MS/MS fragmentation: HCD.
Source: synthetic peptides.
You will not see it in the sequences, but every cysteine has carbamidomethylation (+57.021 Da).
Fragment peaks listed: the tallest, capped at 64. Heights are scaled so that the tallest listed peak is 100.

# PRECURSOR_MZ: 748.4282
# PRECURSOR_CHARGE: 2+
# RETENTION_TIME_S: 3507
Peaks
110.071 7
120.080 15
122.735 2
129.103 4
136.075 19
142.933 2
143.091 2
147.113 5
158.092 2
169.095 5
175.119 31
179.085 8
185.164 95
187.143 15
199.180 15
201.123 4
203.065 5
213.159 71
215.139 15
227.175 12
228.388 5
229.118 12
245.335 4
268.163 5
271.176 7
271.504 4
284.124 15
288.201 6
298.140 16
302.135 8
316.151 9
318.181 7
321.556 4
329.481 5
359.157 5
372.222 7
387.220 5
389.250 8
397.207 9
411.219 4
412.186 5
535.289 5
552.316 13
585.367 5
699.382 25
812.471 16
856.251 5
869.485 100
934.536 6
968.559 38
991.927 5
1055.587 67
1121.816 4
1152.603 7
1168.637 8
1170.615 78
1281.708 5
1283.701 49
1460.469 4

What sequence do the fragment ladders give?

With m/z 748.4282 and charge 2+, the precursor has a neutral mass of 1494.842 Da.

y ions, from the C-terminus, starting at water plus a proton (19.018):
y1 175.119: +156.101 = R
y2 288.201: +113.082 = L/I
y3 389.250: +101.049 = T
y4 552.316: +163.066 = Y
y5 699.382: +147.066 = F
y6 812.471: +113.089 = L/I
y7 869.485: +57.014 = G
y8 968.559: +99.074 = V
y9 1055.587: +87.028 = S
y10 1170.615: +115.028 = D
y11 1283.701: +113.086 = L/I
Remainder from the last y ion to MH+: 212.15 = maybe L/I + V; order not shown

Partial sequence: {212.15}LDSVGLFYTLR. L = Leu or Ile.

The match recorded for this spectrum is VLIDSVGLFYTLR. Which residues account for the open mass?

VL weighs 212.152, for the gap of 212.15.
Peptide mass: 1494.845 Da (calculated).

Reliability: almost certain, 99%
Fragment matches: 120.080 [immonium F]; 136.075 [immonium Y]; 158.092 [y1-NH3]; 175.119 [y1]; 185.164 [a2]; 187.143 [internal-TL-CO]; 199.180 [internal-LI-CO]; 201.123 [internal-ID-CO]; 203.065 [internal-DS]; 213.159 [b2]; 215.139 [internal-TL]; 227.175 [internal-LI]; 229.118 [internal-ID]; 271.176 [y2-NH3]; 284.124 [internal-DSV-H2O]; 288.201 [y2]; 298.140 [internal-IDS-H2O]; 302.135 [internal-DSV]; 316.151 [internal-IDS]; 318.181 [internal-GLF]; 359.157 [internal-DSVG]; 372.222 [y3-NH3]; 389.250 [y3]; 412.186 [internal-FYT]; 535.289 [y4-NH3]; 552.316 [y4]; 699.382 [y5]; 812.471 [y6]; 869.485 [y7]; 968.559 [y8]; 1055.587 [y9]; 1152.603 [y10-H2O]; 1170.615 [y10]; 1283.701 [y11]